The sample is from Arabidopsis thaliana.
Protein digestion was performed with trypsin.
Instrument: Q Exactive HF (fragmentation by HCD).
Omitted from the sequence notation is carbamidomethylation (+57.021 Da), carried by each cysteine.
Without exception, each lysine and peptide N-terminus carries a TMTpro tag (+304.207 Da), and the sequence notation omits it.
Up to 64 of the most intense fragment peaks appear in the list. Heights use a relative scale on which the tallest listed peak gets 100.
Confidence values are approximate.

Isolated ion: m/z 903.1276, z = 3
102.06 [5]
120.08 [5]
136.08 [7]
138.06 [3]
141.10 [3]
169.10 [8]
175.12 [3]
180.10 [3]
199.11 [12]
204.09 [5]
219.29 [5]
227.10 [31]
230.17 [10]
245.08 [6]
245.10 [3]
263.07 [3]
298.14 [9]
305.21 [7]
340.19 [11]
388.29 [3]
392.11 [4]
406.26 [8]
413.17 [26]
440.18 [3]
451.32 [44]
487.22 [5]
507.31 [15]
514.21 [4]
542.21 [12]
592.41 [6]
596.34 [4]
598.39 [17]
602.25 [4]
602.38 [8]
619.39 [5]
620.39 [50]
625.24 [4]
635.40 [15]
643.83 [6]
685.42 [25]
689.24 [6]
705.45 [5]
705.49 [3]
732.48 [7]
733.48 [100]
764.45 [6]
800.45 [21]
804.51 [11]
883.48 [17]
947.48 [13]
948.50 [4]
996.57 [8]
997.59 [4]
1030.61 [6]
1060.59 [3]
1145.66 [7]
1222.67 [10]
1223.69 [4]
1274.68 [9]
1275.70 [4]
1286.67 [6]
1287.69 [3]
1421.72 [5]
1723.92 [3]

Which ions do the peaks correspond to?
451.32 y1 +K, 598.39 y2 +F, 685.42 y3 +S, 800.45 y4 +D, 947.48 y5 +M(ox), 1286.67 y8 +PEI, 643.83 y8(2+), 406.26 b1 +T, 507.31 b2 +T, 620.39 b3 +I, 733.48 b4 +L, 1030.61 b7 +PAE, 1274.68 b9 +DE, 1421.72 b10 +M(ox), 883.48 y5-CH4SO, 996.57 y6-CH4SO, 1222.67 y8-CH4SO, 602.38 b3-H2O, 141.10 internal PA-CO, 169.10 internal PA, 199.11 internal PE-CO, 227.10 internal PE, 245.08 internal ED, 245.10 internal M(ox)P, 263.07 internal M(ox)D, 298.14 internal PAE, 340.19 internal PEI, 392.11 internal DEM(ox), 413.17 internal PAED, 487.22 internal M(ox)PEI, 542.21 internal PAEDE, 602.25 internal PEIM(ox)D, 689.24 internal PAEDEM(ox), 102.06 imm. E, 120.08 imm. F, 305.21 tag ion

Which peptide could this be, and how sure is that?
1. TTILPAEDEM(ox)PEIM(ox)DSFK, almost certain

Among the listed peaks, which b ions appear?
b1, b2, b3, b4, b7, b9 and b10.

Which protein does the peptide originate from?
Glutamate--glyoxylate aminotransferase 1 (GGAT1, Q9LR30), residues 445 to 462.

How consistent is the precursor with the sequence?
Theory gives m/z 903.1282; the error is then -0.7 ppm.

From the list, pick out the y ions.
y1, y2, y3, y4, y5 and y8.